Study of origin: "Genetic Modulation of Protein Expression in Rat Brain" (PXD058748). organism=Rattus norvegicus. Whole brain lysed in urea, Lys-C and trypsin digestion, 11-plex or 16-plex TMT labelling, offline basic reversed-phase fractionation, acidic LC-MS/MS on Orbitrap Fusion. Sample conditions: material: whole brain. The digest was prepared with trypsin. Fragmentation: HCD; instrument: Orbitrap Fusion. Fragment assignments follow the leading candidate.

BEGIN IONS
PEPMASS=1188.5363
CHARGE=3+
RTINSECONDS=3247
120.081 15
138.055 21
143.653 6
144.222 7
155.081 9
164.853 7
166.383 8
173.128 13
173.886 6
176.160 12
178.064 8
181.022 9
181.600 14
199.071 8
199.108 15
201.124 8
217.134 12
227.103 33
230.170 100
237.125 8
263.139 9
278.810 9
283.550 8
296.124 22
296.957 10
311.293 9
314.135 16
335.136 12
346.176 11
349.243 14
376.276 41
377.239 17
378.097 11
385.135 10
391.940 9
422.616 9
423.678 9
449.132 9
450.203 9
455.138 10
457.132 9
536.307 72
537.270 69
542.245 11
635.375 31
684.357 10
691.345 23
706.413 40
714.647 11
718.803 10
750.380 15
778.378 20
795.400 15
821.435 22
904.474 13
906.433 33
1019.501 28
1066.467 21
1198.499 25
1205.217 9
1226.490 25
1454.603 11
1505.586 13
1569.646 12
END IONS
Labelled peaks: 120.081 -> imm F | 155.081 -> int. PG | 173.128 -> int. SI-CO | 199.108 -> int. PE-CO | 201.124 -> int. SI | 227.103 -> int. PE | 230.170 -> cleaved tag | 296.124 -> int. PES-H2O | 314.135 -> int. PES | 349.243 -> a1 | 376.276 -> y1 | 377.239 -> b1 | 378.097 -> int. DM[Oxidation]D | 449.132 -> int. DM[Oxidation]DA | 536.307 -> y2 | 537.270 -> b2 | 542.245 -> int. PESID | 635.375 -> y3 | 691.345 -> b4 | 706.413 -> y4 | 750.380 -> a5 | 778.378 -> b5 | 821.435 -> y5 | 904.474 -> y6-CH4SO | 906.433 -> b6 | 1019.501 -> y7-CH4SO | 1066.467 -> b7 | 1198.499 -> a8 | 1226.490 -> b8 | 1454.603 -> b10 | 1569.646 -> b11
Possible identities:
* [TMT6plex]-FC[Carbamidomethyl]PGSQC[Carbamidomethyl]C[Carbamidomethyl]VEDGPESIDSIIDM[Oxidation]DAVC[Carbamidomethyl]K[TMT6plex] (almost certain)
Mass error: +2.0 ppm; Share of listed intensity explained: 71%; Bonds covered: 14 of 26; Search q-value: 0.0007